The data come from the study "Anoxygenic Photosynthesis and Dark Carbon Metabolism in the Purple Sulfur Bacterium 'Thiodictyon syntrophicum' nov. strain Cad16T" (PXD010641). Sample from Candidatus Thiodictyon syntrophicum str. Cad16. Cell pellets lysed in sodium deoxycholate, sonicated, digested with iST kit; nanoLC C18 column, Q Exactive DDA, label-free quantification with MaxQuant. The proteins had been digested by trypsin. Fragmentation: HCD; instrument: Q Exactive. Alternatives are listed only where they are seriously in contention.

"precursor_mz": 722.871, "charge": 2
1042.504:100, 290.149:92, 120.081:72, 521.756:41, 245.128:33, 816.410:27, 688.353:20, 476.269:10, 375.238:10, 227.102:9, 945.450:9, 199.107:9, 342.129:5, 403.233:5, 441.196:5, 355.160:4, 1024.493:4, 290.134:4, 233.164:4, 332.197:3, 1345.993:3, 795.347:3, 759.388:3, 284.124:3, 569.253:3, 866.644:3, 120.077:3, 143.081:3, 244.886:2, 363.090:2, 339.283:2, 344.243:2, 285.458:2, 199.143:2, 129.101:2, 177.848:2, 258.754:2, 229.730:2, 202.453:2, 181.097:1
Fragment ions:
120.081,F immonium
129.101,y1-H2O
143.081,b2
199.107,PE-CO internal
227.102,PE internal
284.124,PEG internal
290.149,b3
332.197,AFL internal
342.129,PDE internal
355.160,PEGA internal
375.238,a4
403.233,b4
441.196,PDEV internal
476.269,y4
521.756,y10²⁺
688.353,y6
759.388,y7
816.410,y8
945.450,y9
1024.493,y10-H2O
1042.504,y10
Possible sequences:
* AAFLPEGAPDEVTK [near certain]
Modifications: none | Elemental formula: C65H101N15O22 | Calculated monoisotopic mass: 1443.7246 Da | Share of listed intensity explained: 85% | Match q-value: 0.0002 | Source protein: Nucleotide-binding protein (THSYN_32490, A0A2K8UJA9) | Organism: Candidatus Thiodictyon | Residues the ladder does not order: P9-D10, E11-K14